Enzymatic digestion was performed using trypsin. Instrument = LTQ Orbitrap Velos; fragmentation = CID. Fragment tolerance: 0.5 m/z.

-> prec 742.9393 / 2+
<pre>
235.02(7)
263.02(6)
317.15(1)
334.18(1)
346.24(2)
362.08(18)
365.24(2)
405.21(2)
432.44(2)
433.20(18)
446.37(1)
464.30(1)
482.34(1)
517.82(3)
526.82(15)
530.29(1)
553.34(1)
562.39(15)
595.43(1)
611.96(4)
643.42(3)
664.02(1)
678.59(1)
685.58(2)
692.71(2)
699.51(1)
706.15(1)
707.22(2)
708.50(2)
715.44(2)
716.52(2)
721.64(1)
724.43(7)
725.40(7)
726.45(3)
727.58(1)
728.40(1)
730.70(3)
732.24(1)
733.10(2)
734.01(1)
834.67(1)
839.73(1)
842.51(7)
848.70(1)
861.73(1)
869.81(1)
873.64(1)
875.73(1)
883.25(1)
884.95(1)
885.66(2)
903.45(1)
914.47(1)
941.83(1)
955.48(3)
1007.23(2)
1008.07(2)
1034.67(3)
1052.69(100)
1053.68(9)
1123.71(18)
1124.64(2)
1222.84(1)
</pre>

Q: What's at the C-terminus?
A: K = lysine.

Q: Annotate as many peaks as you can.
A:
842.51	y8
955.48	y9 +L
1052.69	y10 +P
526.82	y10++
1123.71	y11 +A
562.39	y11++
611.96	y12++ +V
685.58	y13++ +F
263.02	b2 +DF
362.08	b3 +V
433.20	b4 +A
643.42	b6 +PL
724.43	y7-NH3
1034.67	y10-H2O
517.82	y10-H2O++
235.02	a2
1053.68	y10 M+1
1124.64	y11 M+1

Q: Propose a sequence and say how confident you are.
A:
  DFVAPLTPVVSVIK (0.99)

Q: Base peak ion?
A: The signal at m/z 1052.69 is annotated y10: the last 10 residues (PLTPVVSVIK), charge 1+.

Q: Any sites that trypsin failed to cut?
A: No site was missed.

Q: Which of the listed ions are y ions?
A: y8, y9, y10, y11, y12 and y13.

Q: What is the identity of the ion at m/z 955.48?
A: m/z 955.48, ion y9, the last 9 residues (LTPVVSVIK), charge 1+.